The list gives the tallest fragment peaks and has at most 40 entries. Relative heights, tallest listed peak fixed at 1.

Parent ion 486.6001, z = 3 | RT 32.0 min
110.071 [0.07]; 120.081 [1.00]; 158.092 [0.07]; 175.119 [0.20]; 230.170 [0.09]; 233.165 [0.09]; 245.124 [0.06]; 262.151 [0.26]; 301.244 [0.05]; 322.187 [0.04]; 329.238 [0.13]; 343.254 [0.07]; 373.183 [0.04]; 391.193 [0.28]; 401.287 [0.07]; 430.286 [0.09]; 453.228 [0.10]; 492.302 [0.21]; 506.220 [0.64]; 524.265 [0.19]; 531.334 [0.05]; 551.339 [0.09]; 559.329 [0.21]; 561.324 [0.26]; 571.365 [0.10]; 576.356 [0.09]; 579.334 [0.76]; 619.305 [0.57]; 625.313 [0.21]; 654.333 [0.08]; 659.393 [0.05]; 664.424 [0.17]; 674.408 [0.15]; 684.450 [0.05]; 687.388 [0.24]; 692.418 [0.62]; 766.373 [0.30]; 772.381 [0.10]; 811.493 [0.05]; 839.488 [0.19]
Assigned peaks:
- y1 +R, 175.119
- y2 +S, 262.151
- y3 +E, 391.193
- y4 +D, 506.220
- y5 +L, 619.305
- y6 +F, 766.373
- b1 +(tmt)-V, 329.238
- b2 +Y, 492.302
- b3 +S, 579.334
- b4 +L, 692.418
- b5 +F, 839.488
- y1-NH3, 158.092
- y2-NH3, 245.124
- y3-H2O, 373.183
- b3-H2O, 561.324
- b4-H2O, 674.408
- a1, 301.244
- a3, 551.339
- a4, 664.424
- a5, 811.493
- imm. F, 120.081
- cleaved tag, 230.170
Call: (tmt)-VYSLFLDESR, firm, 99%
Molecular formula: C64[13C]4H105N14[15N]O20
Calculated monoisotopic mass: 1456.7765 Da
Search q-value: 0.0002
Protein's organism: Homo sapiens
Precursor neutral mass: 1456.778 Da
Residues the ladder does not order: none

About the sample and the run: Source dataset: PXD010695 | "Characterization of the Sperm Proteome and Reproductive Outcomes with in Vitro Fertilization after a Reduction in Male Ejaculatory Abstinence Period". In terms of species, the sample is from Homo sapiens. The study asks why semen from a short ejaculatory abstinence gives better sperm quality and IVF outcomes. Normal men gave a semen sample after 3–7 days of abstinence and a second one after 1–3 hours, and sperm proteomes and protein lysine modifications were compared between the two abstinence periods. Sample conditions: material: sperm from semen; clinical group: normal. Cleaved with trypsin. The peptide ions were fragmented by HCD; the mass spectrometer was Orbitrap Fusion.